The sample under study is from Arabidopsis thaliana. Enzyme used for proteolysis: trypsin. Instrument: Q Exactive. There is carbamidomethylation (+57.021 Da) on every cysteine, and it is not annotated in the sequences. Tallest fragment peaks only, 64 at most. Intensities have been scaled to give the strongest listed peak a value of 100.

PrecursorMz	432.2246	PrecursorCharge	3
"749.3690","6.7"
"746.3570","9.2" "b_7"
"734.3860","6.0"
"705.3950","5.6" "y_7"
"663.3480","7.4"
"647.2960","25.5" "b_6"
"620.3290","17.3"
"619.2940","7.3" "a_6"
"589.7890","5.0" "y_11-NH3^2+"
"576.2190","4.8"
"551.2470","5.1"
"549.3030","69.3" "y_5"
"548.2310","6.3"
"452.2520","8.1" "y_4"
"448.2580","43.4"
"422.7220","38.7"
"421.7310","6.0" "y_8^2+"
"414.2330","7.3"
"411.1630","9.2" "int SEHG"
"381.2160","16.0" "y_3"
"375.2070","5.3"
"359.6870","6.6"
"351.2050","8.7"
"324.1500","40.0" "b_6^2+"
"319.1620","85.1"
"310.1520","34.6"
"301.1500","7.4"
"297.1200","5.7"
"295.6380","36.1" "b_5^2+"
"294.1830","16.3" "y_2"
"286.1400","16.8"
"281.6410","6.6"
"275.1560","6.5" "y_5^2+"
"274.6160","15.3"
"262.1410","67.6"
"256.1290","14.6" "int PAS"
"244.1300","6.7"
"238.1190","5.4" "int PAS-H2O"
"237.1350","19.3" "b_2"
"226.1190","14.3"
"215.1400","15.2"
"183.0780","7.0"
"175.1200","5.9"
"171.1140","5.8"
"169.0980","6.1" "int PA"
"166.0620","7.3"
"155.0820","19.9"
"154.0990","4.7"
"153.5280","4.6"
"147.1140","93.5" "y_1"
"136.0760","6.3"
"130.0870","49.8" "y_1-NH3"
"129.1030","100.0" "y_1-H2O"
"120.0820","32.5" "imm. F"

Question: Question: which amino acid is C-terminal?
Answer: Residue: lysine (K).

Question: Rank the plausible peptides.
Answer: VHSEHGVPASFK
Match confidence: 99%

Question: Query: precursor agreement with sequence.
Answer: m/z (calc) = 432.2228; error = +4.2 ppm.

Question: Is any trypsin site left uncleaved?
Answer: No missed cleavages.

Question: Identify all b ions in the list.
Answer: b2, b5, b6 and b7.

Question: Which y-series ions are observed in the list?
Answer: y1, y2, y3, y4, y5, y7 and y8.